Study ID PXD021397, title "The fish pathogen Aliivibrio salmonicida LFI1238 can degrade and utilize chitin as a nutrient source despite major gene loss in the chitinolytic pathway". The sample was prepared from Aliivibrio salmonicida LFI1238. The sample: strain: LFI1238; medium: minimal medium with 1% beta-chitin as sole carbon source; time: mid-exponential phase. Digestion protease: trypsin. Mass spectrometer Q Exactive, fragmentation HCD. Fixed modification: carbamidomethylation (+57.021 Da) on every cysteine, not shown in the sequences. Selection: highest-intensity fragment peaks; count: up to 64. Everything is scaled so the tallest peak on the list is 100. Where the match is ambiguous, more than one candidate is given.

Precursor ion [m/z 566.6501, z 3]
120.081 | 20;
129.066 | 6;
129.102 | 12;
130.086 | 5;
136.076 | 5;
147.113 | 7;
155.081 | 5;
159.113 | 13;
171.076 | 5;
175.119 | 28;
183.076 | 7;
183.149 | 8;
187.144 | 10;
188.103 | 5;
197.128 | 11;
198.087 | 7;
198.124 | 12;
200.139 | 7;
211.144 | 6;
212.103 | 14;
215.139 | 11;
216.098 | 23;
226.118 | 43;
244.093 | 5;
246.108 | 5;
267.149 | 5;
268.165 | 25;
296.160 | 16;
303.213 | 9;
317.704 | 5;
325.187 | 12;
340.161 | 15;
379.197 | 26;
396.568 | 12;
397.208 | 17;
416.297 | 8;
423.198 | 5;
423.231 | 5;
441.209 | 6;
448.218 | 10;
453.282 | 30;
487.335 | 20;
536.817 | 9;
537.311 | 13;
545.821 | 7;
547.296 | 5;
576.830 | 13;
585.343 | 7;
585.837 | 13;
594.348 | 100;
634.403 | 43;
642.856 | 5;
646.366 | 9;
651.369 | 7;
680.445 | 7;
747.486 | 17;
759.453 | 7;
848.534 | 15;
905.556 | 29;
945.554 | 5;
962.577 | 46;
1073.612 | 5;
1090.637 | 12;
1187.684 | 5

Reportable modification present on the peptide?
Yes, specifically cyclisation to pyroglutamate on the N-terminus.

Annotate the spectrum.
120.081 [Imm-F]; 155.081 [a2]; 175.119 [y1]; 183.076 [b2]; 187.144 [int IT-CO]; 188.103 [int TN-CO]; 197.128 [int IT-H2O]; 198.087 [int TN-H2O]; 198.124 [int PQ-CO]; 200.139 [y3-NH3++]; 212.103 [int NP]; 215.139 [int IT]; 216.098 [int TN]; 226.118 [int PQ]; 268.165 [a3]; 296.160 [b3]; 303.213 [y2]; 317.704 [y5++]; 340.161 [int NPQ]; 379.197 [b4-H2O]; 397.208 [b4]; 416.297 [y3]; 441.209 [int TNPQ]; 487.335 [y4]; 536.817 [y9-H2O++]; 537.311 [y9-NH3++]; 545.821 [y9++]; 585.343 [y10-H2O++]; 585.837 [y10-NH3++]; 594.348 [y10++]; 634.403 [y5]; 642.856 [y11-NH3++]; 651.369 [y11++]; 747.486 [y6]; 848.534 [y7]; 945.554 [y8-NH3]; 962.577 [y8]; 1073.612 [y9-NH3]; 1090.637 [y9]; 1187.684 [y10]

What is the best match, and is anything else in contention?
[-17.0265]-QAITNPQNTLFAIKR - 99%

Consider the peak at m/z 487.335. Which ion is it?
m/z 487.335 is assigned as y4, that is, the last 4 residues (AIKR), charge 1+.